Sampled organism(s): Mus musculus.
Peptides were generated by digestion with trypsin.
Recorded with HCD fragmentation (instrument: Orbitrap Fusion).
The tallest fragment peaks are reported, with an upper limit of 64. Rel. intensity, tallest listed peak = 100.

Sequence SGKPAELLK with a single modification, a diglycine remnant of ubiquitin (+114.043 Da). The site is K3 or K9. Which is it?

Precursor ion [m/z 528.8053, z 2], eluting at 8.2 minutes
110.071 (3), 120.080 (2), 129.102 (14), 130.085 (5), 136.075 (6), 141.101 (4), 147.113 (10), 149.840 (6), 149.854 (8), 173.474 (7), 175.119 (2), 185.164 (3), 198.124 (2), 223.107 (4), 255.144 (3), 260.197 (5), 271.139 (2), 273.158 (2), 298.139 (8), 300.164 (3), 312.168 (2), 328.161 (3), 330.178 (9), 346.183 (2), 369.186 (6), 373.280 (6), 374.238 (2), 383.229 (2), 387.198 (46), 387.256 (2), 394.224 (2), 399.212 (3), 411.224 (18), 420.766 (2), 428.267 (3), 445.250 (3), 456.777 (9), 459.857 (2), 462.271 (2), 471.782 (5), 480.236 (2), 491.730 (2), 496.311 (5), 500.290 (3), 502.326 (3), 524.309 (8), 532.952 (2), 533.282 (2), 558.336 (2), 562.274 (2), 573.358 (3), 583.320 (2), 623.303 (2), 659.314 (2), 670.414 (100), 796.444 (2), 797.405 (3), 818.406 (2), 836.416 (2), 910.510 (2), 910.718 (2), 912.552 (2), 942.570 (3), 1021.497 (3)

Fits K3, not K9: y1 at 147.113, b3 at 387.198 and y6 at 670.414. The modification lies on K3, hence SGK[+114.0429]PAELLK.

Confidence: almost certain
Ion assignments:
670.414 y6
387.198 b3
411.224 PAEL internal
129.102 y1-H2O
147.113 y1
456.777 y7++
298.139 PAE internal
524.309 PAELL internal
369.186 b3-H2O
373.280 y3
260.197 y2
130.085 y1-NH3
797.405 b7
573.358 y5
399.212 b7++
502.326 y4
910.510 b8
912.552 y7